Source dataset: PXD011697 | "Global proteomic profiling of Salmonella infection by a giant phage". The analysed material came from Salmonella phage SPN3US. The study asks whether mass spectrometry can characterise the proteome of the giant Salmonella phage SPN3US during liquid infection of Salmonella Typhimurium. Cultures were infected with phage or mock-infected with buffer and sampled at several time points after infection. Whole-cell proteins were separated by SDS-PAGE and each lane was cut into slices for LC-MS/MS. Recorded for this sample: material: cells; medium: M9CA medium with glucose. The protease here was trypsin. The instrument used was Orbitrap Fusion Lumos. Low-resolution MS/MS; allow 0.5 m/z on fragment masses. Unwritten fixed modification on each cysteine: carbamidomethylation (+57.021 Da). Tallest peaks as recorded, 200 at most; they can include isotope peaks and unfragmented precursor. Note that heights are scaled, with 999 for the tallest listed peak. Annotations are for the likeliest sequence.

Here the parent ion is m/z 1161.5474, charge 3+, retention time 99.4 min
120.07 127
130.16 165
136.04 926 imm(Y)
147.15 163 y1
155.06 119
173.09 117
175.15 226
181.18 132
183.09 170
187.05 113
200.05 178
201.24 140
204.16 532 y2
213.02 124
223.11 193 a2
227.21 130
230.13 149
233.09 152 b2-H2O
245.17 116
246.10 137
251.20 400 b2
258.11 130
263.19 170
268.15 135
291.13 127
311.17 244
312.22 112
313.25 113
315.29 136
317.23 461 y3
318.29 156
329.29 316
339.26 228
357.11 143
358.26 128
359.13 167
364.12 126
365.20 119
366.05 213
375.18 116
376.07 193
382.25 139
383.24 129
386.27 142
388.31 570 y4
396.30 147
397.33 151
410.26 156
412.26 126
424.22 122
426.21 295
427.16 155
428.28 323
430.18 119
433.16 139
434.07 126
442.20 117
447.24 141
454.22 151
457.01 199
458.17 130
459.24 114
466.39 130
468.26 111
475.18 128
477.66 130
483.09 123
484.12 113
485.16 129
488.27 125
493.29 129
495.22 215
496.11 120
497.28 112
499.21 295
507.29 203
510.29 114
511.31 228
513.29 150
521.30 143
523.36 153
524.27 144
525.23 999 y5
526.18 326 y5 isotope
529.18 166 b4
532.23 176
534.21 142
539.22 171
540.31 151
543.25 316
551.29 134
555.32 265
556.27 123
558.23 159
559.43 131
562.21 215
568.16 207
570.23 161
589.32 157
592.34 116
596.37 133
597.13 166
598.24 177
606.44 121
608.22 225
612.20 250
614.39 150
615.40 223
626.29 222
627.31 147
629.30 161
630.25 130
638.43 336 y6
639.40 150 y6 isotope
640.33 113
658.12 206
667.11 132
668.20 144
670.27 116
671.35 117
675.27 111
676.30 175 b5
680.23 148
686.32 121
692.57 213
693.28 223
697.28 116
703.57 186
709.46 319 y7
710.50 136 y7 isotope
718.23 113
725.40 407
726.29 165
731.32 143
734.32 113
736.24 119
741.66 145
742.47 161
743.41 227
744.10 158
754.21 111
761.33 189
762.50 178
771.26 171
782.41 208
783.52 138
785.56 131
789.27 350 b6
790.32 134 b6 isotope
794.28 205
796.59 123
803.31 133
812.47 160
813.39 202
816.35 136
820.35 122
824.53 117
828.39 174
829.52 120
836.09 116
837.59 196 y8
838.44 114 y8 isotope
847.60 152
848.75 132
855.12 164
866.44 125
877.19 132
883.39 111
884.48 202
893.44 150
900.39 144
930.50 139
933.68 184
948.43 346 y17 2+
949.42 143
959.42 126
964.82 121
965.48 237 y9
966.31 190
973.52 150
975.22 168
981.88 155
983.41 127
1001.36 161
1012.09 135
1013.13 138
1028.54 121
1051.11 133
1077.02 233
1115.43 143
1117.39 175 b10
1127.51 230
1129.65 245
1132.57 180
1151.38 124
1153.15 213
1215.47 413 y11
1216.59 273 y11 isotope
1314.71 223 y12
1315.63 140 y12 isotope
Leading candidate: YSYDM[Oxidation]LGEAALTAADAQAYM[Oxidation]VSYQQAIHAIGK
ID confidence: 99%
Runners-up: none close
PTMs: oxidation on M5 and oxidation on M20 | Calculated mass: 3481.6170 Da | Mass error: +1.0 ppm